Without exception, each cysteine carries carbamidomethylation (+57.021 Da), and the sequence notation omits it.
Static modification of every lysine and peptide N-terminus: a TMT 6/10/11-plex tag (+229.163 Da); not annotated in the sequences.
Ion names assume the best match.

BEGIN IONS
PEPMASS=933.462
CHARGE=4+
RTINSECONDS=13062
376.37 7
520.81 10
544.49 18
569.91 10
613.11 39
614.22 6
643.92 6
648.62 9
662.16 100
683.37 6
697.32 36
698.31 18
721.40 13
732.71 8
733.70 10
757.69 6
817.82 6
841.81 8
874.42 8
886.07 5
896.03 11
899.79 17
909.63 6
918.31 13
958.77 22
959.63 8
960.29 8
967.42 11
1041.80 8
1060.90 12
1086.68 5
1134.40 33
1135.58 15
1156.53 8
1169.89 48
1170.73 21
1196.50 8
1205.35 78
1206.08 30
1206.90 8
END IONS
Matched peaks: 376.37 y1, 520.81 y9-H3PO4^2+, 544.49 y3, 569.91 y9^2+, 648.62 y12-H3PO4^2+, 662.16 y11^2+, 697.32 y12^2+, 721.40 b5, 757.69 y14-H3PO4^2+, 841.81 y15^2+, 874.42 b15^2+, 899.79 y16^2+ or y17-H3PO4^2+, 918.31 b16^2+ or b17-H3PO4^2+, 958.77 b17-H2O^2+, 967.42 b17^2+, 1060.90 b19^2+, 1134.40 b20^2+, 1156.53 b22-H3PO4^2+, 1169.89 b21^2+, 1205.35 b22^2+
Rank 1: GAS(ph)PVPESSLTADLLSVDAFAAPSPASTAS(ph)PAK (favoured, 65%); else GAS(ph)PVPESSLTADLLSVDAFAAPSPAS(ph)TASPAK (outside chance, 5%); else GAS(ph)PVPESSLTADLLSVDAFAAPSPAST(ph)ASPAK (outside chance, 5%)

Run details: Material from Mus musculus was analysed. The sample: material: striatum; treatment: L-DOPA; extract: phosphopeptide enrichment (Fe-NTA). Enzyme: trypsin. Mass spectrometer: Orbitrap Fusion. Fragmentation method: CID. Fragment m/z values are accurate only to about 0.5.